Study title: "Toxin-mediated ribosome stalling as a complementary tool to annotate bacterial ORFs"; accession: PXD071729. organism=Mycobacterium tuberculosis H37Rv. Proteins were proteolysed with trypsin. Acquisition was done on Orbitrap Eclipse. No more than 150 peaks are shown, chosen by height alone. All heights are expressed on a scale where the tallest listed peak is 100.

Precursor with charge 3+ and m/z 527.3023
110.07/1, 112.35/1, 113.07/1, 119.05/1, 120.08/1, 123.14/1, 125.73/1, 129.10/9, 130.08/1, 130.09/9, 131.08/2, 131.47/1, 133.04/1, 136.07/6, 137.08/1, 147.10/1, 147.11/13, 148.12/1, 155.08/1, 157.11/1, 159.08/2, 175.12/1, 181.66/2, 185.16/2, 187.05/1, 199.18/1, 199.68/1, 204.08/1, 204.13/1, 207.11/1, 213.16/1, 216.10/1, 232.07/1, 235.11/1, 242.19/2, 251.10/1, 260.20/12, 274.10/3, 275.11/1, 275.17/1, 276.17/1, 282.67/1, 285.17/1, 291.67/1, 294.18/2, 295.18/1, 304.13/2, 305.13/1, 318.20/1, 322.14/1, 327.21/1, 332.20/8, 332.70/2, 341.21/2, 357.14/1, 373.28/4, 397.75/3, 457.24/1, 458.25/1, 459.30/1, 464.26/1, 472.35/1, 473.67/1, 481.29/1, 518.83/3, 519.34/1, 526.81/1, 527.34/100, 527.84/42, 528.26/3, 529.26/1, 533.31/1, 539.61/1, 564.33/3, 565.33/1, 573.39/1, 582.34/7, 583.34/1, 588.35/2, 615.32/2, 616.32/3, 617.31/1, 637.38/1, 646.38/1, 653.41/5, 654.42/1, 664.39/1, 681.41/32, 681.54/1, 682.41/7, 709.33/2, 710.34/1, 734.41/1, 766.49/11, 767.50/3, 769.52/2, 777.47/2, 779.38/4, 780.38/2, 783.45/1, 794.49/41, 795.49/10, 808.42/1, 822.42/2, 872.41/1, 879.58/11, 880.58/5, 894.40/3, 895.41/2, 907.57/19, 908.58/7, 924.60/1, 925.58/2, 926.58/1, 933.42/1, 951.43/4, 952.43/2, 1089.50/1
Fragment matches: y1 147.11, y2 204.13, y3 275.17, y5 459.30, b7 681.41, b7++ 341.21, y1-H2O 129.10, y1-NH3 130.09, b7-NH3 664.39, b7-H2O++ 332.20, a7 653.41, y1 isotope 148.12, b7-H2O++ isotope 332.70, a7 isotope 654.42, b7 isotope 682.41
Peptide call: IGLRPSGNGPTAIAAGK [0.90]
Modified residues: none
Monoisotopic mass: 1578.8842 Da
Bonds covered: 5 of 16
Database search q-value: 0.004
Protein: Uncharacterized protein Rv3403c (Rv3403c, P9WKZ5)
Protein positions: 182-198
Measured neutral mass: 1578.885 Da
Residues whose order the peaks leave open: I1-G7, N8-A12, I13-A14
Apparently also in the isolation window: RQPVTVLLK, charge 2, m/z 527.34; its peaks: y2 260.20, b2 285.17, y3 373.28, y4 472.35, b4 481.29, b5 582.34, y7 769.52, b7 794.49, b8 907.57